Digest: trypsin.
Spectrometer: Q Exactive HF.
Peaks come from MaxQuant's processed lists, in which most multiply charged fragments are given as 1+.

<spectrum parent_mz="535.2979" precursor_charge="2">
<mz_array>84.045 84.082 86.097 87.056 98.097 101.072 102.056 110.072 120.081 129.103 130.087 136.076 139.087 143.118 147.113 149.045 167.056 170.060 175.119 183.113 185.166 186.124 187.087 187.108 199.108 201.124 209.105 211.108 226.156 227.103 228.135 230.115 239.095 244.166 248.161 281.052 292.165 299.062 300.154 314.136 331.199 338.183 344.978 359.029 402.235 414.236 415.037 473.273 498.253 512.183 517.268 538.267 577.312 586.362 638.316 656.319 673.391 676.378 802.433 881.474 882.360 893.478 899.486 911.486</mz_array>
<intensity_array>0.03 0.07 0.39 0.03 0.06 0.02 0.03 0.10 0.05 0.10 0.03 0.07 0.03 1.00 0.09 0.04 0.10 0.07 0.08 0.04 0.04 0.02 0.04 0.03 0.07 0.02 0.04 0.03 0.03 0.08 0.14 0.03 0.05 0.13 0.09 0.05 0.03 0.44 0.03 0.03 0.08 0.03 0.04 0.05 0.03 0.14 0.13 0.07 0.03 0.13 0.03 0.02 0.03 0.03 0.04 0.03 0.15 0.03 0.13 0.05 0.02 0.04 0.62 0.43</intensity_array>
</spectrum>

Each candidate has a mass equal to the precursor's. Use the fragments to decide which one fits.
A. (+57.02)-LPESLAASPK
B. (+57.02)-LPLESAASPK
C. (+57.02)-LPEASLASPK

A, that is, (+57.02)-LPESLAASPK. Matched fragment ions of the b and y series: 9 for A, 7 for B and 7 for C.

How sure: fairly confident
Ions assigned: 147.113: y1 | 244.166: y2 | 331.199: y3 | 402.235: y4 | 473.273: y5 | 586.362: y6 | 673.391: y7 | 802.433: y8 | 899.486: y9 | 129.103: y1-H2O | 130.087: y1-NH3 | 226.156: y2-H2O | 228.135: y5-H2O++ | 881.474: y9-H2O | 143.118: a1 | 183.113: SL-H2O internal | 199.108: PE-CO internal | 201.124: SL internal | 227.103: PE internal | 230.115: AAS internal | 314.136: PES internal | 84.045: imm(E-H2O) | 84.082: imm(K-NH3) | 86.097: imm(L/I) | 102.056: imm(E)